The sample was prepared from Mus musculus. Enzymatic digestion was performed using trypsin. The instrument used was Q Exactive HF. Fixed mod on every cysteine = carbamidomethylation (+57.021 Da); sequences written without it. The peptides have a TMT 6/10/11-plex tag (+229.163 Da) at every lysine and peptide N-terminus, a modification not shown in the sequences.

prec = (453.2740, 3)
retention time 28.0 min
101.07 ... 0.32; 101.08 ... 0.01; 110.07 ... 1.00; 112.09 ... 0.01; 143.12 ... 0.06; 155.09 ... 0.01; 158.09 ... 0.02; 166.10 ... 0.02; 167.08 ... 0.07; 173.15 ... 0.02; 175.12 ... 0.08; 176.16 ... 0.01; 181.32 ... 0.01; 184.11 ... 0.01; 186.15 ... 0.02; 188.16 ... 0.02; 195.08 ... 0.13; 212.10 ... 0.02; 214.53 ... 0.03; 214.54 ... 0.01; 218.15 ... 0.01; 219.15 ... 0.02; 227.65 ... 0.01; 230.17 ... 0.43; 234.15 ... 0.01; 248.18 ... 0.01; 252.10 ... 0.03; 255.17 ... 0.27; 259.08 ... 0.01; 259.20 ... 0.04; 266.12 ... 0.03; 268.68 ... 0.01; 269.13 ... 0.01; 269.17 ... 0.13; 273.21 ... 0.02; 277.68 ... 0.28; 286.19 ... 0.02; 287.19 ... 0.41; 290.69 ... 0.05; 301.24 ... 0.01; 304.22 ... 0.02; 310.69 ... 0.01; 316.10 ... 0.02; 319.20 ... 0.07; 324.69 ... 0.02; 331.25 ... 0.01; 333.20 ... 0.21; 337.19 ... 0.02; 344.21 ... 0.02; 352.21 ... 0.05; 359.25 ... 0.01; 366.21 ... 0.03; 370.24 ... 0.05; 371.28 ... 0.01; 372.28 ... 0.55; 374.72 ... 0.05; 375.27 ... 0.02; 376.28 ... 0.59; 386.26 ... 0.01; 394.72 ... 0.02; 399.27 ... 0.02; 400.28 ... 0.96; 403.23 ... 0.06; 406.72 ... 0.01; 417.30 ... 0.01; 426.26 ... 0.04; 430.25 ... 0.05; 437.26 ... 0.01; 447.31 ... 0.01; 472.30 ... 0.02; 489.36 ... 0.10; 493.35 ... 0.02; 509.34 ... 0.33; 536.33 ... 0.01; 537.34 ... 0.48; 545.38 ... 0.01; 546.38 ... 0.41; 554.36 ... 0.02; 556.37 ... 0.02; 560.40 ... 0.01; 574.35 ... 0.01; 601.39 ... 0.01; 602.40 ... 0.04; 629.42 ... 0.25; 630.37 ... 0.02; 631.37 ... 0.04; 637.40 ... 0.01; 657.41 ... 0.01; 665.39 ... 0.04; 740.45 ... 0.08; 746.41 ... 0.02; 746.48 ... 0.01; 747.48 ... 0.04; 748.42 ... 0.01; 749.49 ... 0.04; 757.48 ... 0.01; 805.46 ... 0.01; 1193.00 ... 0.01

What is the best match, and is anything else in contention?
GLHQM(ox)GIK 0.99

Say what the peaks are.
imm. Q	101.07
imm. H	110.07
whole tag	230.17
a1	259.20
internal HQ	266.12
b3(2+)	269.17
b1	287.19
b4-NH3(2+)	324.69
b4(2+)	333.20
y1-NH3	359.25
a2	372.28
y1	376.28
b2	400.28
b5(2+)	406.72
y2	489.36
a3	509.34
b3	537.34
y3	546.38
y4-CH4SO	629.42
a4	637.40
b4	665.39
y5-CH4SO	757.48
b6-CH4SO	805.46

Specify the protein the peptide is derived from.
Filamin-C (Flnc, Q8VHX6), residues 1833 to 1840.

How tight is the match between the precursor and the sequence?
Computed m/z 453.2724, giving +3.6 ppm error.

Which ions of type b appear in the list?
b1, b2, b3, b4 and b5.

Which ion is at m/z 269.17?
m/z 269.17 is b3(2+): the first 3 residues (GLH), charge 2+.